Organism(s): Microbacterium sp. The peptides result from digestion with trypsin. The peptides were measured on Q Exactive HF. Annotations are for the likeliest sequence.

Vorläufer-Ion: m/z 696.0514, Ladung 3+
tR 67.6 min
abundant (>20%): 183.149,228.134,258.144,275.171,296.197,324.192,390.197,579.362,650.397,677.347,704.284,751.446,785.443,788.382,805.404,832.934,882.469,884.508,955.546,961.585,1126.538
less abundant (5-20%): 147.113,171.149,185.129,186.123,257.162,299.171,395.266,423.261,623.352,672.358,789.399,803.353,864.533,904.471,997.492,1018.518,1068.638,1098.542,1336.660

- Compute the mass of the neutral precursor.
  The value is 2085.132 Da, the product of (m/z − 1.00728) and 3.

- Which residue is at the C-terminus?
  That is lysine (K).

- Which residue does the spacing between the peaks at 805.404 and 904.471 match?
  With a residue mass of 99.068, valine (V) matches the gap of 99.067.

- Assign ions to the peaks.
  y1 147.11
y2-H2O 257.16
y2-NH3 258.14
y2 275.17
internal ALN 299.17
y3 390.20
b6 672.36
y6 677.35
b7 785.44
y7-NH3 788.38
y7 805.40
b8 884.51
y8 904.47
b9 955.55
y9 1018.52
b10 1068.64

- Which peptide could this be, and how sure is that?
  KLTAEELVALNVQSTVDQK
Probability: 0.99

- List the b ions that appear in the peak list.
  b6, b7, b8, b9 and b10.

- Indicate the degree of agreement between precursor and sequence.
  From the calculated m/z, 696.0512, an error of +0.3 ppm follows.